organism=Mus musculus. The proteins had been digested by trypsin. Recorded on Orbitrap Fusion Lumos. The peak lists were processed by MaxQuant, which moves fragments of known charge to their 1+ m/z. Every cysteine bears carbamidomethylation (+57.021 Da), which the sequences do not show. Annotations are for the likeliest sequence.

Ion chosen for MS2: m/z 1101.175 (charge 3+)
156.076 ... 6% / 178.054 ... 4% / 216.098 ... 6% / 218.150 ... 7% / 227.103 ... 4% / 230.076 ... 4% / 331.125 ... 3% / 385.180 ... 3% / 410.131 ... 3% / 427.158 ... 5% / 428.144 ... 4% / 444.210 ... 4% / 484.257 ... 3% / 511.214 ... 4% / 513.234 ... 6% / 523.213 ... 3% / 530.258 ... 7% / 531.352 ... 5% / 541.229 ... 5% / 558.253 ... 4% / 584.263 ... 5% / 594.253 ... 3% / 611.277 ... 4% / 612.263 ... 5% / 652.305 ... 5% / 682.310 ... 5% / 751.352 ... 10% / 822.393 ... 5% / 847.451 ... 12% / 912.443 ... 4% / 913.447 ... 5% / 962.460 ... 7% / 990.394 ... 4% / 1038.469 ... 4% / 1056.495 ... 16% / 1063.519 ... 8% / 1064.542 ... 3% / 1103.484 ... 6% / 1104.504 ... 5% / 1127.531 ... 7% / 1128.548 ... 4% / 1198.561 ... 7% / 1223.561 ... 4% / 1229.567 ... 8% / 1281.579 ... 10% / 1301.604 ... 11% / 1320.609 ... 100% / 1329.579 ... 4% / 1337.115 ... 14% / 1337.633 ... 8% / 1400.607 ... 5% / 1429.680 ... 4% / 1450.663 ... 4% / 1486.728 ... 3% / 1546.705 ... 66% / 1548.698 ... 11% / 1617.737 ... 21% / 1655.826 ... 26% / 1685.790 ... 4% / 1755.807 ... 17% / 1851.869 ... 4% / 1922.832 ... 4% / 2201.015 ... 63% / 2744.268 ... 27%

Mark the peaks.
218.150 is y2, 531.352 is y5, 847.451 is y8, 1063.519 is y10, 1223.561 is y11, 1320.609 is y12, 1546.705 is y14, 1617.737 is y15, 1851.869 is y17, 1229.567 is y23++, 1301.604 is y25++, 1337.115 is y26++, 2744.268 is y27, 216.098 is b2, 331.125 is b3, 558.253 is b6, 1450.663 is b16, 1755.807 is b19, 652.305 is y12-NH3++, 427.158 is b5-H2O, 428.144 is b5-NH3, 541.229 is b6-NH3, 611.277 is b7-H2O, 612.263 is b7-NH3, 682.310 is b8-H2O, 530.258 is a6, 227.103 is int PE, 230.076 is int ND

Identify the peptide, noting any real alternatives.
TNDGGLAAGSPAMHVASFAPEPCTDNSDSLIAK
Posterior probability: 0.99

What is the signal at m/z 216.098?
At m/z 216.098: b2, corresponding to the first 2 residues (TN), charge 1+.

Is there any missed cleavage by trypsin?
There are none.

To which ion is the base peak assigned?
Ion y12 is the peak at m/z 1320.609: the last 12 residues (PCTDNSDSLIAK), charge 1+.

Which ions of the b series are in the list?
b2, b3, b6, b16 and b19.